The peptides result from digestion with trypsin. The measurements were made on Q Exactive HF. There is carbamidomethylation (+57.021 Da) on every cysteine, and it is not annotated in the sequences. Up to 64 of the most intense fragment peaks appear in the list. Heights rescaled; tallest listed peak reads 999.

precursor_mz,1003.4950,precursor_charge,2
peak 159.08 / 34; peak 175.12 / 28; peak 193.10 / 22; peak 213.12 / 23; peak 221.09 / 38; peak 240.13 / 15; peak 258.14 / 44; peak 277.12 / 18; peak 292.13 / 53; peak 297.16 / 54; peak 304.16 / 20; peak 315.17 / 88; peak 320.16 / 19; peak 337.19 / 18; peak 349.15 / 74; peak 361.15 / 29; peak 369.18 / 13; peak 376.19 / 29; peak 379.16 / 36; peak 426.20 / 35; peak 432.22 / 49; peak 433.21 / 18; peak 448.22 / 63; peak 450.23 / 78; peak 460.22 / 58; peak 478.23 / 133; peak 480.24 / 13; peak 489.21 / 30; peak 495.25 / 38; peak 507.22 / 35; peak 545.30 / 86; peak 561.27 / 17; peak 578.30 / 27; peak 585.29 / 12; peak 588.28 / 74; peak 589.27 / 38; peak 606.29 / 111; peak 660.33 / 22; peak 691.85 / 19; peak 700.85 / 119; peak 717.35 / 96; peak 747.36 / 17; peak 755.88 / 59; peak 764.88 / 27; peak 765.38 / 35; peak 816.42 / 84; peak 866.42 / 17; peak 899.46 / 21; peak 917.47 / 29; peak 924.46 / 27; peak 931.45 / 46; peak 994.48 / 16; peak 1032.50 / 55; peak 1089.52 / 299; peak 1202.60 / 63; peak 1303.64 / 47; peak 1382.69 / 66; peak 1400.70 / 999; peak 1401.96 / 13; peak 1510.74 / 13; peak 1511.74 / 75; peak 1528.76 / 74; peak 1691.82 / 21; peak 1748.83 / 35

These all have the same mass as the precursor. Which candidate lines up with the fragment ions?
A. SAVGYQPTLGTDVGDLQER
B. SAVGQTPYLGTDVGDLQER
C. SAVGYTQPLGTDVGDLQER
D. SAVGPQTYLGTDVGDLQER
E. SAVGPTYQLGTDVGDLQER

Which one? A, SAVGYQPTLGTDVGDLQER. How many b and y ions does each candidate match? 25 for A, 18 for B, 21 for C, 18 for D and 19 for E.

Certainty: 0.99
What each peak is:
1400.70	y13
1089.52	y10
478.23	b5
700.85	y13^2+
606.29	b6
717.35	y6
315.17	b4
545.30	y4
816.42	y7
450.23	a5
1511.74	y14-NH3
1528.76	y14
588.28	b6-H2O
349.15	int GYQ
1382.69	y13-H2O
1202.60	y11
448.22	int VGYQ
755.88	y14-H2O^2+
460.22	b5-H2O
1032.50	y9
297.16	b4-H2O
292.13	int YQ
432.22	y3
1303.64	y12
931.45	y8
258.14	b3
221.09	int GY
1748.83	y16
765.38	y14^2+ isotope
159.08	b2
917.47	b9
175.12	y1
764.88	y14^2+
924.46	y17^2+
193.10	int GY-CO
660.33	y5
899.46	b9-H2O
1691.82	y15
304.16	y2
691.85	y13-H2O^2+
320.16	int VGY
866.42	y16-NH3^2+
994.48	precursor-H2O^2+
240.13	b3-H2O
1510.74	y14-H2O
585.29	int PTLGTD